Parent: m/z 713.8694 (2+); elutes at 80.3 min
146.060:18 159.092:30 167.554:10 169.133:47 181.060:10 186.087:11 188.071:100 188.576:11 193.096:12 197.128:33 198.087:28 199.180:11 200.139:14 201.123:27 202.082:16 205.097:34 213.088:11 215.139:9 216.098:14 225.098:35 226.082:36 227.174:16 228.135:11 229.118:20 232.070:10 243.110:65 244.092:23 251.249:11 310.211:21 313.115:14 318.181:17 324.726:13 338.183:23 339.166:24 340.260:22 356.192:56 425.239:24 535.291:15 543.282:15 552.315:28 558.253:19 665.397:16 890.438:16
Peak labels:
- 205.097: y1 +W
- 318.181: y2 +L
- 243.110: b2 +QN
- 356.192: b3 +L
- 552.315: b5 +PV
- 665.397: b6 +I
- 225.098: b2-H2O
- 226.082: b2-NH3
- 338.183: b3-H2O
- 339.166: b3-NH3
- 535.291: b5-NH3
- 310.211: int(LPV)
- 425.239: int(PVID)
- 159.092: immonium W
Possible identities: {"QNLPVIDQSNLW": "99%"}
Theoretical neutral mass: 1425.7252 Da
Mass error: -0.7 ppm
Share of listed intensity explained: 43%
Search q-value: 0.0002
Protein: Woronin body major protein (MMYC01_210420, A0A175VPL2)
Position in protein: 344-355
Neutral mass: 1425.724 Da
Specificity: one end was not made by the enzyme
Order not fixed by the main ion series: Q1-N2, P4-V5, D7-N10

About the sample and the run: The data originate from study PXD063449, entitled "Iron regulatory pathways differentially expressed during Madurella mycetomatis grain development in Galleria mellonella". Sample source (organism): Madurella mycetomatis. Recorded for this sample: strain: MM55; material: mycelia; treatment: iron limitation; time: 7 days; medium: iron-deplete yeast nitrogen base with glucose and glutamine, pH 6.5; extract: SDS lysate, FASP tryptic digest. Cleavage enzyme: trypsin. Fragment spectra were generated by HCD and measured on Q Exactive.